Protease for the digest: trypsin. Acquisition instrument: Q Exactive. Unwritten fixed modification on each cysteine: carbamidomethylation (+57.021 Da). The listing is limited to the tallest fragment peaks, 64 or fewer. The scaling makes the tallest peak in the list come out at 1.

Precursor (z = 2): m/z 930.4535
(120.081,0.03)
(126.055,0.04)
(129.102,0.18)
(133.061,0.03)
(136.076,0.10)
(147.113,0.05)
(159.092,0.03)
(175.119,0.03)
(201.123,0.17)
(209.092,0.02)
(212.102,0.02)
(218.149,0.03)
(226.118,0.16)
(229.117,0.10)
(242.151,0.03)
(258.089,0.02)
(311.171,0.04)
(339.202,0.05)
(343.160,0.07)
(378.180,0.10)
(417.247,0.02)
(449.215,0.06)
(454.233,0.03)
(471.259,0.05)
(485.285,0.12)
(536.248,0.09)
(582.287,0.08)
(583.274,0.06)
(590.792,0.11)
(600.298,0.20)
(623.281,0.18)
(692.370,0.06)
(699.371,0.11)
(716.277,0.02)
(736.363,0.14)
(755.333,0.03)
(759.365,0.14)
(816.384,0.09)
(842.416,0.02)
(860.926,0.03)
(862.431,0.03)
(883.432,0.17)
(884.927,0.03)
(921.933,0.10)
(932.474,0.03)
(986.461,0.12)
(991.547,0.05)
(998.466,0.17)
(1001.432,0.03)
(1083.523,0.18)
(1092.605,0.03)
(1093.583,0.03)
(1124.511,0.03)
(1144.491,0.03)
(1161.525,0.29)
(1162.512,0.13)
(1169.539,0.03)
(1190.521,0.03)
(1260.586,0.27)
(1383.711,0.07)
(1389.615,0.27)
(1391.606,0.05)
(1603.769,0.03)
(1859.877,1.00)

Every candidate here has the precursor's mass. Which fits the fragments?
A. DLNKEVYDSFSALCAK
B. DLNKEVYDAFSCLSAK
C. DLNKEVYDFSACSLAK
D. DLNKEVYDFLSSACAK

D; DLNKEVYDFLSSACAK.

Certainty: 90%
Labelled peaks:
  147.113 y1
  218.149 y2
  378.180 y3
  449.215 y4
  536.248 y5
  623.281 y6
  736.363 y7
  883.432 y8
  998.466 y9
  1161.525 y10
  1260.586 y11
  1389.615 y12
  759.365 y13(2+)
  816.384 y14(2+)
  229.117 b2
  343.160 b3
  471.259 b4
  600.298 b5
  699.371 b6
  862.431 b7
  1124.511 b9
  129.102 y1-H2O
  1144.491 y10-NH3
  454.233 b4-NH3
  582.287 b5-H2O
  583.274 b5-NH3
  201.123 a2
  921.933 precursor-NH3(2+)
  1859.877 precursor
  120.081 imm F
  136.076 imm Y